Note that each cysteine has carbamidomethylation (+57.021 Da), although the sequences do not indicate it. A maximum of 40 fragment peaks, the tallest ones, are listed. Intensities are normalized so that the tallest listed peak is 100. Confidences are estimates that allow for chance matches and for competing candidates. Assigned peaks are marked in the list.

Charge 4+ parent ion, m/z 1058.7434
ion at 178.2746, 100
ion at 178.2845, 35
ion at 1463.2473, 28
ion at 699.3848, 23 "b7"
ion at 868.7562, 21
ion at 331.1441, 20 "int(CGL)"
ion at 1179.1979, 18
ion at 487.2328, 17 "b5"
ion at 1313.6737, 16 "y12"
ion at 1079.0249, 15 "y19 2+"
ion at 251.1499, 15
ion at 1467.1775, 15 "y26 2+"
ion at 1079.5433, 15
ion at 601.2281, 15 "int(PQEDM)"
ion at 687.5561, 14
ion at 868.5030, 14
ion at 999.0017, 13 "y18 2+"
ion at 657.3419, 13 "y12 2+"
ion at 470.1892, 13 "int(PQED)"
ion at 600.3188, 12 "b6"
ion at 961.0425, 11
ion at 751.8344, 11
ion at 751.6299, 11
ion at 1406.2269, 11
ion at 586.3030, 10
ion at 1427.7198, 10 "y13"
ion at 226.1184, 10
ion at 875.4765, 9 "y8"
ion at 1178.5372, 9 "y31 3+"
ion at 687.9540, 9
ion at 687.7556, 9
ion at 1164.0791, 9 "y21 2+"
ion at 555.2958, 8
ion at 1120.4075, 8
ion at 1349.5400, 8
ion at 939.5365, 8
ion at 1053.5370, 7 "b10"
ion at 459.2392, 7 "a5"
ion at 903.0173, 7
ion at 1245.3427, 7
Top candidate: GVCGLIVPQEDMPFCDSGICPDIIMNPHGFPSRMTVGK
Match probability: 0.90
Modifications: only the fixed ones
Formula: C182H287N49O55S6
Error: -1.1 ppm
Explained intensity: 37%
Bonds covered: 11 of 37
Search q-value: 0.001
Residues whose order the peaks leave open: G1-L5, P8-E10, D11-M12, P13-S17, G18-I19, P21-M25, P27-F30, P31-K38

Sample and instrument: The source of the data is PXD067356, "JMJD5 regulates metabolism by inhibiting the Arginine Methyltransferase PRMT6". Organisms in this study: Homo sapiens and Mus musculus. The study asks how the dioxygenase JMJD5 acts on its targets and identifies arginine hydroxylation of ISY1, which then inhibits PRMT6. These runs analyse ISY1 in the presence of wild-type or catalytically dead JMJD5, in triplicate, presumably to detect the JMJD5-dependent hydroxylation. The digest was prepared with trypsin. Fragment spectra were generated by HCD and measured on Orbitrap Fusion Lumos.